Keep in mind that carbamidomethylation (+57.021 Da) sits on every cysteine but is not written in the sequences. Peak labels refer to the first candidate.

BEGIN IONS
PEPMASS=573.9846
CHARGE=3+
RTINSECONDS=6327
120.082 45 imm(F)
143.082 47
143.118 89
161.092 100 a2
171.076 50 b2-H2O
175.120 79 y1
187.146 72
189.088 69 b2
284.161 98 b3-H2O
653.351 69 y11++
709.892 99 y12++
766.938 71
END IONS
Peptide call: STLLSNLFRDEVGLR, probability 90%
Mods: none | Calculated monoisotopic mass: 1718.9315 Da | Precursor mass error: +0.3 ppm | Matched intensity: 69% | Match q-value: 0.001 | Measured neutral mass: 1718.932 Da | Order not fixed by the main ion series: S1-T2, S5-L14

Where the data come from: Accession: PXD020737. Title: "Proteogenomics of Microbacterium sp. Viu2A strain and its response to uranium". Sample origin: Microbacterium sp. Sample conditions: strain: Viu2A. Peptides were generated by digestion with trypsin. Instrument used: Q Exactive HF.